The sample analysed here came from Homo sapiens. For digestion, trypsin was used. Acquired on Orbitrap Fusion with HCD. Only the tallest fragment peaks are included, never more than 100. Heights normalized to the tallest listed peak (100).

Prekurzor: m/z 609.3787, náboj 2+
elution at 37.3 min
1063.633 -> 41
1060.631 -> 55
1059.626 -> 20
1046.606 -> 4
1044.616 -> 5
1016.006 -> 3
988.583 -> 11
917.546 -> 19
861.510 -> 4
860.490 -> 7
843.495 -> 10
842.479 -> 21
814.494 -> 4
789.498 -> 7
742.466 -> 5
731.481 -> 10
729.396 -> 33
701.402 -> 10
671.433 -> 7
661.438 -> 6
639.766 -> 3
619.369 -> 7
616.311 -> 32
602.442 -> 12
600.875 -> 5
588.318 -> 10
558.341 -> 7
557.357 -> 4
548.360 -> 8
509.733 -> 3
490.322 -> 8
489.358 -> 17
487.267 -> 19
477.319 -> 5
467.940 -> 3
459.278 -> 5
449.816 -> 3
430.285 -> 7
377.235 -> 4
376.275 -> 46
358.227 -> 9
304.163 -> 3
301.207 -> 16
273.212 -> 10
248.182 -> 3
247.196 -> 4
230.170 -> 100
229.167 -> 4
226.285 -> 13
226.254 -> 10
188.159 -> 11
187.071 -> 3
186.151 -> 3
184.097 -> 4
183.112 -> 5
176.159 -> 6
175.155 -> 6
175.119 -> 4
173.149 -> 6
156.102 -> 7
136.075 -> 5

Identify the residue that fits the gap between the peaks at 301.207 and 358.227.
Observed 57.020, residue mass 57.021, matched to glycine (G).

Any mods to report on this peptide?
Yes, the peptide bears a TMT 6/10/11-plex tag on the N-terminus and a TMT 6/10/11-plex tag on K7.

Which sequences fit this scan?
(tmt)-AGEELLK(tmt), 99%

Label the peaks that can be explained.
whole tag 230.170 | a1 273.212 | b1 301.207 | b2 358.227 | y1 376.275 | y6++ 459.278 | b3 487.267 | y2 489.358 | a4 588.318 | y3 602.442 | b4 616.311 | a5 701.402 | b5 729.396 | y4 731.481 | b6 842.479 | y5-NH3 843.495 | y6 917.546

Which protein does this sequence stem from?
Protein kinase C and casein kinase substrate in neurons protein 3 (PACSIN3, Q9UKS6), residues 386 to 392.

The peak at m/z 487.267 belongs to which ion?
The peak at m/z 487.267 is the ion b3, which here means the first 3 residues (AGE), charge 1+.